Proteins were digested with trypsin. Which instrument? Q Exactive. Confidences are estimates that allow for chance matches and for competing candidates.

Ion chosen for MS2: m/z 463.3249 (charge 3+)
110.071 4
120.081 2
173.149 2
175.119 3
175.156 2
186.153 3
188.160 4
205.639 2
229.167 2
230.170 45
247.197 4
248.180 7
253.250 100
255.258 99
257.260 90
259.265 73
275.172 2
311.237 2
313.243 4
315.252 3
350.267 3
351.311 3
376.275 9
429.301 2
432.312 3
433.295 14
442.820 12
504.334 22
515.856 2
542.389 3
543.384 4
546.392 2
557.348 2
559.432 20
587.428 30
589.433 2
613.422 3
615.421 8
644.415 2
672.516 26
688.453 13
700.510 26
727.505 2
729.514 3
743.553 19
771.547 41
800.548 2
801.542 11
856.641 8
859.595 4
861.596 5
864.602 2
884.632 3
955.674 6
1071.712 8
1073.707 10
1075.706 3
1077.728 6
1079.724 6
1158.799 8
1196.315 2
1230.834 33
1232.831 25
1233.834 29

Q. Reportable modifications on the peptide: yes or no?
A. Yes, the peptide bears a TMT 6/10/11-plex tag on the N-terminus, a TMT 6/10/11-plex tag on K1 and a TMT 6/10/11-plex tag on K7.

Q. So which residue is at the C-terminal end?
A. Lysine, K.

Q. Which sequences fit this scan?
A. [TMT6plex]-K[TMT6plex]LALAGK[TMT6plex] - 0.99

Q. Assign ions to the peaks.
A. 230.170: tag ion, 376.275: y1, 433.295: y2, 442.820: b4^2, 504.334: y3, 559.432: a1, 587.428: b1, 672.516: a2, 688.453: y5, 700.510: b2, 743.553: a3, 771.547: b3, 801.542: y6, 856.641: a4, 884.632: b4, 955.674: b5

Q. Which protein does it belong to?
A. p54 protein (p54, O49927, Pisum sativum), residues 426 to 432.